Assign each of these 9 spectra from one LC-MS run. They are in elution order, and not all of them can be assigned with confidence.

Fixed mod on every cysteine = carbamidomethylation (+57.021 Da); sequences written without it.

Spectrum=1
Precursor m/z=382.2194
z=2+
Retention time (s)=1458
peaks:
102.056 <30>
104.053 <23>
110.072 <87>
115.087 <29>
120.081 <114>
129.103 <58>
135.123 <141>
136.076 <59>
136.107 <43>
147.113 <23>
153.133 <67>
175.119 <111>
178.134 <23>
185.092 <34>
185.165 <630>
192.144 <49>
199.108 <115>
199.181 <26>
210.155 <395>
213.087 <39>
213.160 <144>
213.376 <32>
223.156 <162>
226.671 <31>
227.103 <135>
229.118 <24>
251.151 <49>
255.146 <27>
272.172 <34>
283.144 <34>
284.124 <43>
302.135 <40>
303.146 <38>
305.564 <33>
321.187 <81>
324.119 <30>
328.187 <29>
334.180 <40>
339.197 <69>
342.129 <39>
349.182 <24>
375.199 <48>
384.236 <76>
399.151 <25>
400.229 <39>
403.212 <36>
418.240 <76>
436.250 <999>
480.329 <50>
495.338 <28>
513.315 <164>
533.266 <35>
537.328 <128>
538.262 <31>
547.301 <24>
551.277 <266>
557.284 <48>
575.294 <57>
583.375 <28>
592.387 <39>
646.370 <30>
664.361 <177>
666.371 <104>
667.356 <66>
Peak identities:
- y1 +K[Label:13C(6)], 153.133
- y2 +G, 210.155
- y3 +E, 339.197
- y4 +P, 436.250
- y5 +D, 551.277
- y6 +L, 664.361
- b2 +VL, 213.160
- b3 +D, 328.187
- y1-H2O, 135.123
- y1-NH3, 136.107
- y2-H2O, 192.144
- y3-H2O, 321.187
- y4-H2O, 418.240
- y5-H2O, 533.266
- a2, 185.165
- DP-CO internal, 185.092
- PE-CO internal, 199.108
- DP internal, 213.087
- PE internal, 227.103
- LD internal, 229.118
- PEG internal, 284.124
- DPE-H2O internal, 324.119
- DPE internal, 342.129
- DPEG internal, 399.151
- Imm-E, 102.056
Leading candidate: VLDPEGK[Label:13C(6)] [confident]
Modifications: a heavy SILAC label on K7 | Mass error: +3.1 ppm | Measured neutral mass: 762.424 Da

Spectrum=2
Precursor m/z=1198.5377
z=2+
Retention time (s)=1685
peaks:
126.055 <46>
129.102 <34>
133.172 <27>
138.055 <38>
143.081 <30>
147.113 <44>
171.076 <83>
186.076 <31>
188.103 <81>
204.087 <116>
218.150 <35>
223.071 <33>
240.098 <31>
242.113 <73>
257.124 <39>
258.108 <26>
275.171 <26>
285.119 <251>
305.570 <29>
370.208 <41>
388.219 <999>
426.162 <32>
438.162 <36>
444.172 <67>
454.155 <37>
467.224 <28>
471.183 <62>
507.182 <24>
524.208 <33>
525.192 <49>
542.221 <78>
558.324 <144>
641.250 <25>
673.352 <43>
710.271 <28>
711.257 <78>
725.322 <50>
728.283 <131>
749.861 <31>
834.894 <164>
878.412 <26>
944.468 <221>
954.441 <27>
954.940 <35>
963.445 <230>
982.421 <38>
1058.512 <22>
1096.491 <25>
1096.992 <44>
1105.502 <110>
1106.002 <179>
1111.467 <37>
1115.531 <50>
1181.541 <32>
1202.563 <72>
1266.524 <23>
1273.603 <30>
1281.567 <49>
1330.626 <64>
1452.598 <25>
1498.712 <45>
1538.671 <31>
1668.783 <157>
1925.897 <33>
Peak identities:
- y1 +K, 147.113
- y2 +A, 218.150
- y3 +G, 275.171
- y4 +P[Oxidation], 388.219
- y6 +GI, 558.324
- y7 +D, 673.352
- y10 +P[Oxidation]GT, 944.468
- y11 +N, 1058.512
- y12 +G, 1115.531
- y13 +S, 1202.563
- y14 +A, 1273.603
- y15 +G, 1330.626
- y17 +PA, 1498.712
- y17++, 749.861
- y19 +P[Oxidation]G, 1668.783
- y19++, 834.894
- y20++ +S, 878.412
- y22 +P[Oxidation]G, 1925.897
- y22++, 963.445
- y25++ +P[Oxidation]GN, 1105.502
- b5, 471.183
- b7 +P[Oxidation]G, 641.250
- b8 +S, 728.283
- b17, 1452.598
- y1-H2O, 129.102
- y4-H2O, 370.208
- y22-H2O++, 954.441
- y22-NH3++, 954.940
- y25-H2O++, 1096.491
- y25-NH3++, 1096.992
- b5-NH3, 454.155
- b8-H2O, 710.271
- b8-NH3, 711.257
- P[Oxidation]G-CO internal, 143.081
- P[Oxidation]G internal, 171.076
- P[Oxidation]GS-H2O internal, 240.098
- P[Oxidation]GA internal, 242.113
- P[Oxidation]GS internal, 258.108
- P[Oxidation]GN internal, 285.119
- P[Oxidation]GTDG internal, 444.172
- P[Oxidation]GPAGA internal, 467.224
- P[Oxidation]GNP[Oxidation]GS internal, 542.221
- y25++ M+1, 1106.002
Leading candidate: GEP[Oxidation]GNP[Oxidation]GSP[Oxidation]GPAGASGNP[Oxidation]GTDGIP[Oxidation]GAK [leaning]
Measured neutral mass: 2395.061 Da

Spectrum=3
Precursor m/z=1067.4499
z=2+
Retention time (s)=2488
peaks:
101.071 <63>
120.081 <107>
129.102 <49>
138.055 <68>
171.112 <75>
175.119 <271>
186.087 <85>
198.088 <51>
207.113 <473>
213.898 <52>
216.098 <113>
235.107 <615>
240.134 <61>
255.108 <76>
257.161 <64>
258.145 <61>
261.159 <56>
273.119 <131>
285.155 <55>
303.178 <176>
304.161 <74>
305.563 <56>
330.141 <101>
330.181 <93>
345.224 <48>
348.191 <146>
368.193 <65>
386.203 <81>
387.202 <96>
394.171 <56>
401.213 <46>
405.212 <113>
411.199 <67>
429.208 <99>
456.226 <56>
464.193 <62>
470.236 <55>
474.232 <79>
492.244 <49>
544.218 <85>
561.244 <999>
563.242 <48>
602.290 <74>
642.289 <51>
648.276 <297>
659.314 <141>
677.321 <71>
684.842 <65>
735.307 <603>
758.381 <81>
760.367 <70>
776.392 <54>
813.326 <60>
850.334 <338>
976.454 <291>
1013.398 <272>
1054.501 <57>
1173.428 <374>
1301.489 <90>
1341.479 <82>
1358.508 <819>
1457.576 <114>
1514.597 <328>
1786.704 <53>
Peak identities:
- y1 +R, 175.119
- y2 +E, 304.161
- y3 +C, 464.193
- y4 +P, 561.244
- y5 +S, 648.276
- y6 +S, 735.307
- y7 +D, 850.334
- y8 +Y, 1013.398
- y9 +C, 1173.428
- y10 +Q, 1301.489
- y11 +G, 1358.508
- y12 +V, 1457.576
- y13 +G, 1514.597
- y16 +GSQ, 1786.704
- b2 +SF, 235.107
- b3 +L, 348.191
- b4 +G, 405.212
- b5 +S, 492.244
- b7 +QG, 677.321
- b8 +V, 776.392
- y4-NH3, 544.218
- y11-NH3, 1341.479
- y14-NH3++, 813.326
- b3-H2O, 330.181
- b4-H2O, 387.202
- b5-H2O, 474.232
- b6-H2O, 602.290
- b7-H2O, 659.314
- b8-H2O, 758.381
- a2, 207.113
- LG internal, 171.112
- QG internal, 186.087
- SQ-H2O internal, 198.088
- SQ internal, 216.098
- LGS-H2O internal, 240.134
- GSQ-H2O internal, 255.108
- LGS internal, 258.145
- FL internal, 261.159
- GSQ internal, 273.119
- QGV internal, 285.155
- GSQG internal, 330.141
- LGSQ internal, 386.203
- Imm-Q, 101.071
- Imm-F, 120.081
Leading candidate: SFLGSQGVGQCYDSSPCER [confident]
Modifications: only the fixed ones | Mass error: -1.8 ppm | Protein match: Basement membrane-specific heparan sulfate proteoglycan core protein (Hspg2, Q05793) | Residues: 3409-3427 | Measured neutral mass: 2132.885 Da | Specificity: one end was not made by the enzyme

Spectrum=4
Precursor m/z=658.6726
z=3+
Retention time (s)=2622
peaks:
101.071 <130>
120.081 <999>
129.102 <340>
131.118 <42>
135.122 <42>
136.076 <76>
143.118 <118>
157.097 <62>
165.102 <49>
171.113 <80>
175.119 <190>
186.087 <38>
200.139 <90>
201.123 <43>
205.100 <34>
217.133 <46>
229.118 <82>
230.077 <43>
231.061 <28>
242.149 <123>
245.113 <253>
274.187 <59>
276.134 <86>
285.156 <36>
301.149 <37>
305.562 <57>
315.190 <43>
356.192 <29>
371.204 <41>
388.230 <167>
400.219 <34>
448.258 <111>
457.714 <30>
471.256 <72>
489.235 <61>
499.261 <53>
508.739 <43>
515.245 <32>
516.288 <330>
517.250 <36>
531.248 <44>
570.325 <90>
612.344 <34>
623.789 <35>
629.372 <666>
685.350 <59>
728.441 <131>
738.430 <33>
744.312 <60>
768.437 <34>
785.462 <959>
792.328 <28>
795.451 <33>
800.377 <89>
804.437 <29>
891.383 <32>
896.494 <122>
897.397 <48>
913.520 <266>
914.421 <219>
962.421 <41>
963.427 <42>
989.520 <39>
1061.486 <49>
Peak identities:
- y1 +R, 175.119
- y2 +V, 274.187
- y3 +N, 388.230
- y4 +Q, 516.288
- y5 +L, 629.372
- y5++, 315.190
- y6 +V, 728.441
- y7 +G, 785.462
- y8 +Q, 913.520
- b2 +VA, 171.113
- b5 +KGD, 471.256
- b6 +V, 570.325
- b7 +N[Deamidated], 685.350
- b8 +D, 800.377
- b9 +N, 914.421
- b9++, 457.714
- b10 +F, 1061.486
- b10++, 531.248
- b12++ +QG, 623.789
- y3-NH3, 371.204
- y4-NH3, 499.261
- y5-NH3, 612.344
- y7-NH3, 768.437
- y8-NH3, 896.494
- b9-NH3, 897.397
- a2, 143.118
- GV-CO internal, 129.102
- GV internal, 157.097
- QG internal, 186.087
- AK internal, 200.139
- DN internal, 230.077
- N[Deamidated]D internal, 231.061
- LQ internal, 242.149
- FQ internal, 276.134
- QGV internal, 285.156
- KGD internal, 301.149
- LQN internal, 356.192
- KGDV internal, 400.219
- Imm-Q, 101.071
- Imm-F, 120.081
Leading candidate: VAKGDVN[Deamidated]DNFQGVLQNVR [confident]
Modifications: deamidation on N7 | Mass error: -0.3 ppm | Protein match: Thrombospondin-1 (Thbs1, P35441) | Residues: 199-216 | Measured neutral mass: 1972.996 Da

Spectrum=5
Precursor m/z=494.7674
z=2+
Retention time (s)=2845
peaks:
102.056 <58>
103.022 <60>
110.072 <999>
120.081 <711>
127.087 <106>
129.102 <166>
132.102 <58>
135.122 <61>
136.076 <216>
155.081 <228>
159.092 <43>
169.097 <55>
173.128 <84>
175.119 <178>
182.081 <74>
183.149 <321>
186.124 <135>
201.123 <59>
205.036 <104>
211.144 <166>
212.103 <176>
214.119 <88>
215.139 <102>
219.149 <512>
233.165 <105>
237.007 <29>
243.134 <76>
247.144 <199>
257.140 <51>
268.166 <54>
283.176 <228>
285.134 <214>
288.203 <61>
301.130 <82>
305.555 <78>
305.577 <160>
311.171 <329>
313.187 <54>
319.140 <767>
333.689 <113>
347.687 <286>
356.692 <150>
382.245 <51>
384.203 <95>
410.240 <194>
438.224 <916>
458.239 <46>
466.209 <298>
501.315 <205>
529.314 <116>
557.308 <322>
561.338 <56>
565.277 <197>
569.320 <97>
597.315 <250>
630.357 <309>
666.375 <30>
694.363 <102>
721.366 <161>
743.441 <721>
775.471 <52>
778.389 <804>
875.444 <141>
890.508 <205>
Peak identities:
- y1 +Y, 182.081
- y2 +H, 319.140
- y3 +F, 466.209
- y4 +V, 565.277
- y6 +GV, 721.366
- y7 +G, 778.389
- y8 +P, 875.444
- y8++, 438.224
- b2 +LP, 211.144
- b3 +G, 268.166
- y2-H2O, 301.130
- a2, 183.149
- PG-CO internal, 127.087
- PG internal, 155.081
- PGG internal, 212.103
- GGV internal, 214.119
- VF-CO internal, 219.149
- VF internal, 247.144
- FH-CO internal, 257.140
- FH internal, 285.134
- PGGV internal, 311.171
- GGVV internal, 313.187
- VFH internal, 384.203
- PGGVV internal, 410.240
- PGGVVF internal, 557.308
- Imm-H, 110.072
- Imm-F, 120.081
- Imm-Y, 136.076
Leading candidate: LPGGVVFHY [confident]
Modifications: none | Mass error: +2.5 ppm | Protein match: Aggrecan core protein (Acan, Q61282) | Residues: 483-491 | Measured neutral mass: 987.520 Da | Specificity: one end was not made by the enzyme

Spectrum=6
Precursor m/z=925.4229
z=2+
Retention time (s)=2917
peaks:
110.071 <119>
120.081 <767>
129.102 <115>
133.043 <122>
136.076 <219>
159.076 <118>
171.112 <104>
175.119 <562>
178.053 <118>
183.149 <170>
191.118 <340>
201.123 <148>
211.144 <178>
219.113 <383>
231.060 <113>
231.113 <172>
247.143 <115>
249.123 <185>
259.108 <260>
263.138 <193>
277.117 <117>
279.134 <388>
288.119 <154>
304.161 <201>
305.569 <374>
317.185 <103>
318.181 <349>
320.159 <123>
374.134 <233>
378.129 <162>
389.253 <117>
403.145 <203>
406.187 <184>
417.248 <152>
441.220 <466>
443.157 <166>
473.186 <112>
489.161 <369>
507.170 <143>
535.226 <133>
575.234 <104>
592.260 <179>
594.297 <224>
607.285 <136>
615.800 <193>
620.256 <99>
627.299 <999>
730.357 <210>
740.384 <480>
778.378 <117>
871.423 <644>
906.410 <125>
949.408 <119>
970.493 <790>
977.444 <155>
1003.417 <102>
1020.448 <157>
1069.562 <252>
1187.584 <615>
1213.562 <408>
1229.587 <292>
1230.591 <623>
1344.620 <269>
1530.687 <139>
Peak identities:
- y1 +R, 175.119
- y2 +E, 304.161
- y3 +H, 441.220
- y4 +W, 627.299
- y5 +I, 740.384
- y6 +M, 871.423
- y7 +V, 970.493
- y8 +V, 1069.562
- y9 +C, 1229.587
- y10 +D, 1344.620
- y12 +GE, 1530.687
- b2 +FA, 219.113
- b3 +T, 320.159
- a2, 191.118
- TG internal, 159.076
- TGE internal, 288.119
- TGED internal, 403.145
- Imm-H, 110.071
- Imm-F, 120.081
- Imm-C(cam), 133.043
Leading candidate: FATGEDCVVMIWHER [confident]
Modifications: only the fixed ones | Mass error: +1.4 ppm | Protein match: Aggrecan core protein (Acan, Q61282) | Residues: 2012-2026 | Measured neutral mass: 1848.831 Da | Specificity: one end was not made by the enzyme

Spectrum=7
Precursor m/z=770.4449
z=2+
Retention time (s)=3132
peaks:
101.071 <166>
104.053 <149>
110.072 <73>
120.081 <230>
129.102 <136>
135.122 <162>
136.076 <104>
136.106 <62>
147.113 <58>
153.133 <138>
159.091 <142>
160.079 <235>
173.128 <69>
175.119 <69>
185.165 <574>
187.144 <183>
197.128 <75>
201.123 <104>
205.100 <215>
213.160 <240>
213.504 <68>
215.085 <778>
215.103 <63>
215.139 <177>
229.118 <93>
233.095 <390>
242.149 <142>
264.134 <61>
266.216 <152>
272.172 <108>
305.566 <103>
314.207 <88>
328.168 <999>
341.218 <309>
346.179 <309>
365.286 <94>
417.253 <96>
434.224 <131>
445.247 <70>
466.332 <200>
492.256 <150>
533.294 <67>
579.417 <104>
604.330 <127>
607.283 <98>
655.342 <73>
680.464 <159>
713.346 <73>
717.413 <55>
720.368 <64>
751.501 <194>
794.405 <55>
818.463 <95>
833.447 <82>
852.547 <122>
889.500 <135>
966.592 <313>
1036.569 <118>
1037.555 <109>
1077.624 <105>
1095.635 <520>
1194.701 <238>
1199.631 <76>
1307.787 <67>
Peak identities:
- y1 +K[Label:13C(6)], 153.133
- y2 +L, 266.216
- y3 +V, 365.286
- y4 +T, 466.332
- y5 +L, 579.417
- y6 +T, 680.464
- y7 +A, 751.501
- y8 +T, 852.547
- y9 +N, 966.592
- y10 +E, 1095.635
- y11 +V, 1194.701
- y12 +L, 1307.787
- b2 +MT, 233.095
- b3 +L, 346.179
- b4 +V, 445.247
- y1-H2O, 135.122
- y1-NH3, 136.106
- y10-H2O, 1077.624
- b2-H2O, 215.085
- b3-H2O, 328.168
- a2, 205.100
- a4, 417.253
- TV-CO internal, 173.128
- LV-CO internal, 185.165
- TL-CO internal, 187.144
- TL-H2O internal, 197.128
- TV internal, 201.123
- LV internal, 213.160
- TL internal, 215.139
- VE internal, 229.118
- TLV internal, 314.207
- Imm-M, 104.053
Leading candidate: MTLVENTATLTVLK[Label:13C(6)] [confident]
Modifications: a heavy SILAC label on K14 | Mass error: +4.4 ppm | Protein match: Titin (Ttn, A2ASS6) | Residues: 8148-8161 | Measured neutral mass: 1538.875 Da

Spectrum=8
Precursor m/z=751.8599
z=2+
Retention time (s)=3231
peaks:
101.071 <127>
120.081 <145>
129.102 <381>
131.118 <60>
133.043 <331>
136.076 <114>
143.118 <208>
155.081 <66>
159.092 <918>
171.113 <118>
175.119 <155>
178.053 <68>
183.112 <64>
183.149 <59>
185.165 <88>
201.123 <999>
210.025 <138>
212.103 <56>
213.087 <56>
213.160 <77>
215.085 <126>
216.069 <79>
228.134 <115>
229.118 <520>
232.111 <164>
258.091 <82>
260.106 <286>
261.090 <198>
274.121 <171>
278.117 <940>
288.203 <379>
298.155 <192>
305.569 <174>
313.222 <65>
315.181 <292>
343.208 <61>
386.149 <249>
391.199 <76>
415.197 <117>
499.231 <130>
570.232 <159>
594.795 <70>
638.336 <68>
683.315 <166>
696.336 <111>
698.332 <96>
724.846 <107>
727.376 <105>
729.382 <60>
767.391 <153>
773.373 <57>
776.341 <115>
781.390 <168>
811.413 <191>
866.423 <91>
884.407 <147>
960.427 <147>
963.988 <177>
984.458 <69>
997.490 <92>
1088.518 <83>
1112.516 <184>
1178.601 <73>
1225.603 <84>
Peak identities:
- y2 +CV, 278.117
- y3 +I, 391.199
- y6 +PCQ, 776.341
- y8 +PS, 960.427
- y9 +K, 1088.518
- b2 +DI, 229.118
- b3 +W, 415.197
- b6 +KPS, 727.376
- b8 +PC, 984.458
- b9 +Q, 1112.516
- b10 +I, 1225.603
- y2-H2O, 260.106
- a2, 201.123
- PCQ internal, 386.149
- PCQI internal, 499.231
- PSPCQ internal, 570.232
- PSPCQI internal, 683.315
- Imm-Q, 101.071
- Imm-C(cam), 133.043
- Imm-W, 159.092
Leading candidate: DIWKPSPCQICV [confident]
Modifications: only the fixed ones | Mass error: -0.3 ppm | Protein match: Collagen alpha-2(V) chain (Col5a2, Q3U962) | Residues: 51-62 | Measured neutral mass: 1501.705 Da | Specificity: one end was not made by the enzyme

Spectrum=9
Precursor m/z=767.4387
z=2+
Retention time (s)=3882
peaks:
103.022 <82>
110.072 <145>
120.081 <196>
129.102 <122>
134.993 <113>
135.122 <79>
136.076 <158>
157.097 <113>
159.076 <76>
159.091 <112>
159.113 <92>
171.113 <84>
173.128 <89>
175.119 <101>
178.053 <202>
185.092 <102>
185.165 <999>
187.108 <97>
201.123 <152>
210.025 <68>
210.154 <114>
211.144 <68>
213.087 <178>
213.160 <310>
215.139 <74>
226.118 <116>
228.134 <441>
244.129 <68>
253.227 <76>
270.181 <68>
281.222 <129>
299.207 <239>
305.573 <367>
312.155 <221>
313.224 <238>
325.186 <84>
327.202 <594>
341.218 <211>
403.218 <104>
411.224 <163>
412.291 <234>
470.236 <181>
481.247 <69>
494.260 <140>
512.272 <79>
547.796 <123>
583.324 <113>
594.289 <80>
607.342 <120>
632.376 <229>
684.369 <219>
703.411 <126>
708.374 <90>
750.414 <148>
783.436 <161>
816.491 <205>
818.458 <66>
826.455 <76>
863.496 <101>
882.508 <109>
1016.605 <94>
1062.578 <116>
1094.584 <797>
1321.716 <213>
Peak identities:
- y2 +GK[Label:13C(6)], 210.154
- y4 +ME, 470.236
- y5 +I, 583.324
- y6 +T, 684.369
- y7 +V, 783.436
- y8 +V, 882.508
- y10 +PD, 1094.584
- y10++, 547.796
- y13 +GGL, 1321.716
- b2 +VI, 213.160
- b3 +G, 270.181
- b4 +G, 327.202
- y1-H2O, 135.122
- a2, 185.165
- a4, 299.207
- IGG internal, 228.134
- PDV internal, 312.155
- GGLP internal, 325.186
- IGGL internal, 341.218
- PDVV internal, 411.224
- PDVVT internal, 512.272
Leading candidate: VIGGLPDVVTIMEGK[Label:13C(6)] [confident]
Modifications: a heavy SILAC label on K15 | Mass error: +3.2 ppm | Protein match: Myomesin 2 (Myom2, Q14BI5) | Residues: 1346-1360 | Measured neutral mass: 1532.863 Da

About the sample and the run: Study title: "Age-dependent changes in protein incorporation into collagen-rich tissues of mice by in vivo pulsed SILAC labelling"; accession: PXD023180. The sample under study is from Mus musculus. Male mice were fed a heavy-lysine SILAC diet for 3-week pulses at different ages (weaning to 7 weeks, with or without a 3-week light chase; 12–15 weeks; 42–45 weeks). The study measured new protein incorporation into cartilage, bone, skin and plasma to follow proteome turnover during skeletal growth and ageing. Recorded for this sample: treatment: pulsed SILAC heavy lysine diet. Protease: trypsin. Precursors were fragmented using HCD.